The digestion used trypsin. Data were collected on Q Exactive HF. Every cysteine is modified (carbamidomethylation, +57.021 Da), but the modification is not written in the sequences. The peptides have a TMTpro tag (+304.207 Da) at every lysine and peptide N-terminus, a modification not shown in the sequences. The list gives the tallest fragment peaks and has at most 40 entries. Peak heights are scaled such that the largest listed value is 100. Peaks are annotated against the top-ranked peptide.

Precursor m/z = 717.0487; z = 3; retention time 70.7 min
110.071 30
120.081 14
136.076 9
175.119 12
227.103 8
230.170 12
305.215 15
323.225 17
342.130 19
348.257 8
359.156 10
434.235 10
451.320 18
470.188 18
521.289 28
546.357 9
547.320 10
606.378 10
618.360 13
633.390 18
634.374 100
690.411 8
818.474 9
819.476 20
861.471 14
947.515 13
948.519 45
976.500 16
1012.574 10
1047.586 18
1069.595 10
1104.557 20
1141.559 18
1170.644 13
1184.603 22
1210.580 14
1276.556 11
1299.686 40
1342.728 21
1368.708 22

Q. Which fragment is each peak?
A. {"y1 +R": 175.12, "y4 +AST": 434.24, "y5 +L": 547.32, "y6 +A": 618.36, "y8 +VT": 818.47, "y9 +E": 947.52, "b2 +SE": 521.29, "b3 +L": 634.37, "b8-H2O": 1184.60, "a3": 606.38, "internal PED": 342.13, "internal PEDQ": 470.19, "tag ion": 305.22}

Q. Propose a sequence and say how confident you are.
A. SELPEDQVEVTALASTR (firm, 99%)

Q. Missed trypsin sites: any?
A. Missed cleavages: none.

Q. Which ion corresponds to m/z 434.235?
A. The ion y4 accounts for m/z 434.235: the last 4 residues (ASTR), charge 1+.

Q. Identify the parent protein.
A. Diacylglycerol lipase-alpha (Dagla, Q5YLM1), residues 566 to 582.

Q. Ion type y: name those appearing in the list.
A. y1, y4, y5, y6, y8 and y9.